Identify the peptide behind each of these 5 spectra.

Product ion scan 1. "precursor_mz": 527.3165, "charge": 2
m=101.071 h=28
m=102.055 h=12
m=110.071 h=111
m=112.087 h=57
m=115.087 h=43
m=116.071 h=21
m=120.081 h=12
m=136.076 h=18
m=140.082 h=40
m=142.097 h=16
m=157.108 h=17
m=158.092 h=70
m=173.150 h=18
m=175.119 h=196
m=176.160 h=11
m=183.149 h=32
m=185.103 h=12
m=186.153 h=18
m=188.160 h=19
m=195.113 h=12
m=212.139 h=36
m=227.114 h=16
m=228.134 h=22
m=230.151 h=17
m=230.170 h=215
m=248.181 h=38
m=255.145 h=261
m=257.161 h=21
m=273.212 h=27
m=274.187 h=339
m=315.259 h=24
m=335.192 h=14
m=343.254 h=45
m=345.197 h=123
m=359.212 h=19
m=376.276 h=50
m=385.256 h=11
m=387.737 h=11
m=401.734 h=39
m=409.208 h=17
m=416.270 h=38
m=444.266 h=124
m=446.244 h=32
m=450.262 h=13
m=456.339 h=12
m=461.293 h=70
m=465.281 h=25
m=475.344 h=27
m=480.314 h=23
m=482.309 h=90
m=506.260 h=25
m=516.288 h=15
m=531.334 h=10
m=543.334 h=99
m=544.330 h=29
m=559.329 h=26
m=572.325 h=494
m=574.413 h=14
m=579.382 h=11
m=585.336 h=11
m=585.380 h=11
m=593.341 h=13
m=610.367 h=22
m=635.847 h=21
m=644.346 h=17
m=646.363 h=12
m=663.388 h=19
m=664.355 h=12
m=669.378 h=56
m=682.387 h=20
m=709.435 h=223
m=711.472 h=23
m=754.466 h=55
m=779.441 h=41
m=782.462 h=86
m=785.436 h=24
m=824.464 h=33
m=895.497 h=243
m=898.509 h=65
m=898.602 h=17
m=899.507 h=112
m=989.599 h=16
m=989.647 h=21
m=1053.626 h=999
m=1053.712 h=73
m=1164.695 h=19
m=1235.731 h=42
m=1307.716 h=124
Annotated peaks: 175.12 = y1, 385.26 = y3, 482.31 = y4, 610.37 = y5, 709.44 = y6, 345.20 = b1, 444.27 = b2, 572.33 = b3, 669.38 = b4, 782.46 = b5, 157.11 = y1-H2O, 158.09 = y1-NH3, 255.15 = y2-NH3, 465.28 = y4-NH3, 593.34 = y5-NH3, 416.27 = a2, 544.33 = a3, 754.47 = a5, 1053.63 = prec, 101.07 = Imm-Q, 112.09 = Imm-R-NH3, 230.17 = intact tag
Rank 1: (+229.16)-DVQPLPR
Probability: 0.99
Runners-up: none
Calculated monoisotopic mass: 1052.6181 Da | Intensity explained: 57% | Stretches of unproven order: none

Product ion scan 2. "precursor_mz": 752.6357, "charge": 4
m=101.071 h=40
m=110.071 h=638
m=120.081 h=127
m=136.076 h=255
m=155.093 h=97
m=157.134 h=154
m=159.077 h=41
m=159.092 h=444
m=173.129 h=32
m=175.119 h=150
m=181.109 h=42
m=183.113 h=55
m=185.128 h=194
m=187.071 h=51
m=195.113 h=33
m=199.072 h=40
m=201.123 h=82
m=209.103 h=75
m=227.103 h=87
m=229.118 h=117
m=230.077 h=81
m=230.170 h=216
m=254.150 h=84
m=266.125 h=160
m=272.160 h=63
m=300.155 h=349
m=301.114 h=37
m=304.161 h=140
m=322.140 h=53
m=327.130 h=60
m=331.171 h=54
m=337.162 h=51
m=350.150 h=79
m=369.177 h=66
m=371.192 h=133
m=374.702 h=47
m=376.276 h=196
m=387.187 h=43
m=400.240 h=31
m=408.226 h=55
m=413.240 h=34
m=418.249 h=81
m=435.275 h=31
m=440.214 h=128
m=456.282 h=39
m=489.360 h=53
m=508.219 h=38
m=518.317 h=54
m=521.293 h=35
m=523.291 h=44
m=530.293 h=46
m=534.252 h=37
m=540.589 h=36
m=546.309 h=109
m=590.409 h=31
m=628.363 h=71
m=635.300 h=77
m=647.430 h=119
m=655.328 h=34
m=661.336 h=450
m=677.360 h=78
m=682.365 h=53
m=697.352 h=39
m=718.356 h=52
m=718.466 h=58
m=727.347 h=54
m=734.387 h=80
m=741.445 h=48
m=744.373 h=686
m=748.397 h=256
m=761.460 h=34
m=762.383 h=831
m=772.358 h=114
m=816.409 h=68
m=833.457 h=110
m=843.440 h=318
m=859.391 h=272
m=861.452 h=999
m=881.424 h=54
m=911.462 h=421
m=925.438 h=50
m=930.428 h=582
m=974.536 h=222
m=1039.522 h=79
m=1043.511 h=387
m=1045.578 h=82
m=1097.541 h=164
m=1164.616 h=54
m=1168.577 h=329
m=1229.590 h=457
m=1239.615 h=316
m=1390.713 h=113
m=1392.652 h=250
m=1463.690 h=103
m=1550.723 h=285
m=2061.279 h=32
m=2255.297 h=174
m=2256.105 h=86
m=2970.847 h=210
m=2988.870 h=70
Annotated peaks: 175.12 = y1, 304.16 = y2, 534.25 = y4, 635.30 = y5, 772.36 = y6, 859.39 = y7, 930.43 = y8, 1043.51 = y9, 1229.59 = y10, 1392.65 = y11, 1463.69 = y12, 1550.72 = y13, 925.44 = y16²⁺, 418.25 = b2, 546.31 = b3, 661.34 = b4, 762.38 = b5, 861.45 = b6, 974.54 = b7, 1045.58 = b8, 400.24 = b2-H2O, 744.37 = b5-H2O, 843.44 = b6-H2O, 518.32 = a3, 734.39 = a5, 833.46 = a6, 157.13 = IA-CO internal, 159.08 = SA internal, 173.13 = TV-CO internal, 183.11 = TV-H2O internal, 185.13 = IA internal, 187.07 = DA internal, 201.12 = TV internal, 229.12 = LD internal, 254.15 = ALS-H2O internal, 272.16 = ALS internal, 300.16 = ALD internal, 322.14 = SAY internal, 350.15 = YW internal, 371.19 = ALDA internal, 387.19 = DALS internal, 413.24 = IALD internal, 508.22 = SAYW internal, 101.07 = Imm-Q, 110.07 = Imm-H, 136.08 = Imm-Y, 159.09 = Imm-W, 230.17 = intact tag
Rank 1: (+229.16)-STQDTVIALDALSAYWIASHTTEER
Probability: 0.99
Runners-up: none
Calculated monoisotopic mass: 3006.5137 Da | Intensity explained: 68% | Stretches of unproven order: S1-T2, D10-L12, T22-E23

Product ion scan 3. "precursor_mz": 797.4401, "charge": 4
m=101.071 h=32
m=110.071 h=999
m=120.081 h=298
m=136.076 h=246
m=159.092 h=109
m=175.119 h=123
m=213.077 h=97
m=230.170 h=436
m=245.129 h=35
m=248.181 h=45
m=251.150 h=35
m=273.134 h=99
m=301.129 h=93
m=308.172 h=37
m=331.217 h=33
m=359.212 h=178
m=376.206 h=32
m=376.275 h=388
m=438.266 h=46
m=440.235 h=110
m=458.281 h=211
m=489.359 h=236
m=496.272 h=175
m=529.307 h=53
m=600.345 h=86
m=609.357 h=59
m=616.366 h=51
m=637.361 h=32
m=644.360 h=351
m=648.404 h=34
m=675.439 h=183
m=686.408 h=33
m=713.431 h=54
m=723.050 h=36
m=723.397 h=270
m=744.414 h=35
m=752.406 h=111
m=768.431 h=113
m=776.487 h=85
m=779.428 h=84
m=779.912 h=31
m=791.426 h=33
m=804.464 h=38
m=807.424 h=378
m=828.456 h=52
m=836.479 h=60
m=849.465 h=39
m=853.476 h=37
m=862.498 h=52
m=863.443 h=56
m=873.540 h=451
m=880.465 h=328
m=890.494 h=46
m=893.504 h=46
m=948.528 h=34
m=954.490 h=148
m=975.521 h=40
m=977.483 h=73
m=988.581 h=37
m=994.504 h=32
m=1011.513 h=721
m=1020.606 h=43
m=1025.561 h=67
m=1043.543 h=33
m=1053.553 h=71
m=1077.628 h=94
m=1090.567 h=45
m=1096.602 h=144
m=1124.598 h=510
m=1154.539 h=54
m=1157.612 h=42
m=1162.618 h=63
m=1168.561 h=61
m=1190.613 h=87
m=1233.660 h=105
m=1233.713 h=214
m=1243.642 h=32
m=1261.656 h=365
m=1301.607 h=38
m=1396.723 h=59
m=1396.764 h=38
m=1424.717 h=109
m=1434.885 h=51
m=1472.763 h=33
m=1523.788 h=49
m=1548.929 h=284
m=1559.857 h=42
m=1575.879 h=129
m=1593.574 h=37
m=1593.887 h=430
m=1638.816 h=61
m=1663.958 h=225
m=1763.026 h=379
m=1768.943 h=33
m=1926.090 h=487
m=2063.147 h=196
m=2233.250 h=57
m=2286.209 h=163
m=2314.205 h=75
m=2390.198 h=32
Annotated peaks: 376.28 = y1, 489.36 = y2, 675.44 = y3, 776.49 = y4, 873.54 = y5, 1020.61 = y6, 1077.63 = y7, 1434.89 = y8, 1548.93 = y9, 1663.96 = y10, 1763.03 = y11, 1926.09 = y12, 2063.15 = y13, 2233.25 = y15, 359.21 = b1, 458.28 = b2, 644.36 = b3, 807.42 = b4, 954.49 = b5, 1011.51 = b6, 1124.60 = b7, 1261.66 = b8, 1424.72 = b9, 1523.79 = b10, 1638.82 = b11, 723.05 = b14³⁺, 2314.21 = b15, 1157.61 = b15²⁺, 1243.64 = b8-H2O, 331.22 = a1, 616.37 = a3, 779.43 = a4, 1096.60 = a7, 1233.66 = a8, 1396.72 = a9, 2286.21 = a15, 245.13 = FP internal, 251.15 = LH internal, 273.13 = HY-CO internal, 301.13 = HY internal, 308.17 = GLH internal, 686.41 = VDNK(+229.16) internal, 110.07 = Imm-H, 120.08 = Imm-F, 136.08 = Imm-Y, 159.09 = Imm-W, 230.17 = intact tag
Rank 1: (+229.16)-EVWYFGLHYVDNK(+229.16)GFPTWLK(+229.16)
Probability: 0.99
Runners-up: none
Calculated monoisotopic mass: 3185.7311 Da | Intensity explained: 70% | Stretches of unproven order: none

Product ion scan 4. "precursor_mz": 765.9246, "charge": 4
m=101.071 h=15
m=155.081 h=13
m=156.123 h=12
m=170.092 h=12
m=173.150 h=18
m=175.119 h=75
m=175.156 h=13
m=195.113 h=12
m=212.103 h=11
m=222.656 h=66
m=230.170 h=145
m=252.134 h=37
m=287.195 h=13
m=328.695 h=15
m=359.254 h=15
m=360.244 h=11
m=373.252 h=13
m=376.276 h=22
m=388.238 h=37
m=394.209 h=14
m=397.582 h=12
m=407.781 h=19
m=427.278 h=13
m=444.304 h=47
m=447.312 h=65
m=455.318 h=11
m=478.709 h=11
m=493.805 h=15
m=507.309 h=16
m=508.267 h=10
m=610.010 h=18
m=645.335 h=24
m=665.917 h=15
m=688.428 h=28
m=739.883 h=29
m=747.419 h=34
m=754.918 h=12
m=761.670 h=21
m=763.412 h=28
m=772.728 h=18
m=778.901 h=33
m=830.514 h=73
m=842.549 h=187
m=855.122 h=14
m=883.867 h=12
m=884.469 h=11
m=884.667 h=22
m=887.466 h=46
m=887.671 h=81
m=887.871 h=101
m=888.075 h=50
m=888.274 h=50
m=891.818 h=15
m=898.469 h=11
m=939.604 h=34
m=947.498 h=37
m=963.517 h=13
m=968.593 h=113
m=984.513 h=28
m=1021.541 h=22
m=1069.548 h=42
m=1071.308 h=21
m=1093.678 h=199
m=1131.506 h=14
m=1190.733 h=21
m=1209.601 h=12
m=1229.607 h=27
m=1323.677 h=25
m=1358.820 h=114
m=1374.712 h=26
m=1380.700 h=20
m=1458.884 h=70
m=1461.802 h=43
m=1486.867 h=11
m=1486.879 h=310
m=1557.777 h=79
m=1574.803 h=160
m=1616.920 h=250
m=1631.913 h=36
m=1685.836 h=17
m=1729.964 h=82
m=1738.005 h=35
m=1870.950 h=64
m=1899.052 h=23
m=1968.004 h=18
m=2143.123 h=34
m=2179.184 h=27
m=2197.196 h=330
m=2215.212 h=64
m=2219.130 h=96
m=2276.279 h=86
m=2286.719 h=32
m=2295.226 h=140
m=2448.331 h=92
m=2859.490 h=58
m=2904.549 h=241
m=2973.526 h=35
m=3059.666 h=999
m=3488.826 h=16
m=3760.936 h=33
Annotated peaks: 175.12 = y1, 444.30 = y3, 222.66 = y3²⁺, 328.70 = y5²⁺, 508.27 = y9²⁺, 1323.68 = y12, 1380.70 = y13, 1574.80 = y15, 1870.95 = y18, 1968.00 = y19, 984.51 = y19²⁺, 2219.13 = y22, 891.82 = y24³⁺, 287.20 = b1, 388.24 = b2, 842.55 = b4, 939.60 = b5, 1093.68 = b7, 1190.73 = b8, 1358.82 = b10, 1486.88 = b11, 1738.01 = b14, 427.28 = y3-NH3, 1209.60 = y11-NH3, 1557.78 = y15-NH3, 778.90 = y15-H2O²⁺, 1685.84 = y16-NH3, 360.24 = a2, 1458.88 = a11, 761.67 = prec-NH3⁴⁺, 252.13 = PPG internal, 394.21 = PPAQ internal, 101.07 = Imm-Q, 230.17 = intact tag
Rank 1: (+229.16)-GTPK(+229.16)PPGPPAQPPGPPNASSNPDLRR
Probability: 0.99
Runners-up: none
Calculated monoisotopic mass: 3059.6670 Da | Intensity explained: 34% | Stretches of unproven order: P3-K4, P6-G7, P9-A10, P15-N17, A18-N21, P22-D23, L24-R25

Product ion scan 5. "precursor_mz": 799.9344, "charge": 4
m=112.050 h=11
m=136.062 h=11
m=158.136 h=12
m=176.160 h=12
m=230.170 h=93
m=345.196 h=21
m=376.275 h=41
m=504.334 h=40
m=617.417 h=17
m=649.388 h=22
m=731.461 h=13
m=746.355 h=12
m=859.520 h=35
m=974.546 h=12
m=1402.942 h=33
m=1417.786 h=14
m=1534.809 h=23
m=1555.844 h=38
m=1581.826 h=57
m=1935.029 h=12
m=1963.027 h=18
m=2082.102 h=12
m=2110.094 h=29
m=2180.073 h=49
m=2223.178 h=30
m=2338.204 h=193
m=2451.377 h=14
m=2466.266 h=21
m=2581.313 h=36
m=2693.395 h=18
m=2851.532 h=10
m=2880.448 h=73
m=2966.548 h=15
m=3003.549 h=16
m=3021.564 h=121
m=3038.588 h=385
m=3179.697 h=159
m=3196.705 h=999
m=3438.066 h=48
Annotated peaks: 376.28 = y1, 504.33 = y2, 617.42 = y3, 731.46 = y4, 859.52 = y5, 974.55 = y6, 2451.38 = y14, 345.20 = b1, 746.36 = b5, 1963.03 = b11, 2110.09 = b12, 2223.18 = b13, 2338.20 = b14, 2466.27 = b15, 2693.40 = b17, 1935.03 = a11, 2082.10 = a12, 3196.71 = prec, 230.17 = intact tag
Rank 1: (+229.16)-DANSENC(+57.02)NK(+229.16)NK(+229.16)FLDQNLQK(+229.16)
Probability: 0.99
Runners-up: none
Calculated monoisotopic mass: 3195.7118 Da | Intensity explained: 59% | Stretches of unproven order: A2-E5, N6-K11

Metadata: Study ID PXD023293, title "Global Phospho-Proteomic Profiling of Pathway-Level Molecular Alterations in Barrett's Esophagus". Sample origin: Homo sapiens. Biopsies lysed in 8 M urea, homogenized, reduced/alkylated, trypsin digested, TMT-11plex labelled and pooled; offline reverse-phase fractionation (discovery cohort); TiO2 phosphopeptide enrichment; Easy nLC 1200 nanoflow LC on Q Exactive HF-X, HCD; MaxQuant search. The digestion used trypsin. Which instrument? Q Exactive HF-X. Multiply charged fragments may be listed at their singly charged m/z, since the data were charge-deconvoluted.